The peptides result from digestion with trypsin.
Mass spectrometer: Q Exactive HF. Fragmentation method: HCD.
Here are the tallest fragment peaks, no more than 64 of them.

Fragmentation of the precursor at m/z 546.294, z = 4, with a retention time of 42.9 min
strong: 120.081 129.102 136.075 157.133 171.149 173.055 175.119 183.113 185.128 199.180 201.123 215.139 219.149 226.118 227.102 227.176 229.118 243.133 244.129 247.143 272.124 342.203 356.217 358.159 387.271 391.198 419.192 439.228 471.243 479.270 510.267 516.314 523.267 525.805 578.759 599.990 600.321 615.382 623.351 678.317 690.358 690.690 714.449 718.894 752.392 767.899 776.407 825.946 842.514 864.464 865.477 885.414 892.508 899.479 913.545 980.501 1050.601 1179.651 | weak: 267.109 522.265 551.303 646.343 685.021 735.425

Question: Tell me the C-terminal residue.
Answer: R, that is, arginine.

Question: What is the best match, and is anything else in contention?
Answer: IN[Deamidated]GVFVDKEEHAQVVELVR (secure, 98%)

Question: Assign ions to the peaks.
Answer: {"y1": 175.119, "y3": 387.271, "y4": 516.314, "y5": 615.382, "y6": 714.449, "y7": 842.514, "y8": 913.545, "y9": 1050.601, "y9^2": 525.805, "y10": 1179.651, "y12^2": 718.894, "y13^2": 776.407, "y14^2": 825.946, "y15^2": 899.479, "y15^3": 599.990, "y18^3": 690.358, "b2": 229.118, "b14^3": 523.267, "y11-17^2": 646.343, "y13-17^2": 767.899, "a2": 201.123, "N[Deamidated]GV internal": 272.124, "VEL internal": 342.203, "N[Deamidated]GVF internal": 419.192, "immonium F": 120.081, "y15^3 iso1": 600.321, "y18^3 iso1": 690.690}

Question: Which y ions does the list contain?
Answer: y1, y3, y4, y5, y6, y7, y8, y9, y10, y12, y13, y14, y15 and y18.

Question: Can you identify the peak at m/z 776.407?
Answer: That's y13^2 at m/z 776.407, in other words the last 13 residues (DKEEHAQVVELVR), charge 2+.